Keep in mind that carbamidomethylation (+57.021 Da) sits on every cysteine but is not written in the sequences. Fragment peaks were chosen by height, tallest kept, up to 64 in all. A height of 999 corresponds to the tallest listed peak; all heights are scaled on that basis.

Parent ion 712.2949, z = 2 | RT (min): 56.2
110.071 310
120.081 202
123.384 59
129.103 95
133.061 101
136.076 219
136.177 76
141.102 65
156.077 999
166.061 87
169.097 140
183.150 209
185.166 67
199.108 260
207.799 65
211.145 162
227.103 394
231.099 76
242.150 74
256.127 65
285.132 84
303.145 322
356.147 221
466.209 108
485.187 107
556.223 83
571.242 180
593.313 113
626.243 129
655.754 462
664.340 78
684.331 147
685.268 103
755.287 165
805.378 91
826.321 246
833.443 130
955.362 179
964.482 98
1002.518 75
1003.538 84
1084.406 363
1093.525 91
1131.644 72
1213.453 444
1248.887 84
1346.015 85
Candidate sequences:
  LPEEEAECYFH (99%)
Modified residues: only the fixed ones | Theoretical neutral mass: 1422.5762 Da | Precursor error: -0.7 ppm | Share of listed intensity explained: 70% | Bond coverage: 10 of 10 | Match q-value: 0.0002 | Source protein: Pyridoxine-5'-phosphate oxidase (PNPO, Q9NVS9) | Protein positions: 149-159 | Measured neutral mass: 1422.575 Da | Peptide ends: one end was not made by the enzyme | Order not shown by the fragments: none
Peak assignments: imm H = 110.071, imm F = 120.081, imm Y = 136.076, y1 = 156.077, a2 = 183.150, internal PE-CO = 199.108, b2 = 211.145, internal PE = 227.103, y2 = 303.145, internal PEE = 356.147, y3 = 466.209, internal PEEE = 485.187, internal PEEEA = 556.223, y4 = 626.243, y10^2+ = 655.754, internal PEEEAE = 685.268, y5 = 755.287, y6 = 826.321, y7 = 955.362, y8 = 1084.406, y9 = 1213.453

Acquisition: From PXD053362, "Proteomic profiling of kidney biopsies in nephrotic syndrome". The sample was prepared from Homo sapiens. The sample: material: laser-microdissected kidney biopsy tissue (FFPE); clinical group: idiopathic nephrotic syndrome. Digestion of the proteins employed trypsin. Instrument: Orbitrap Exploris 480, HCD.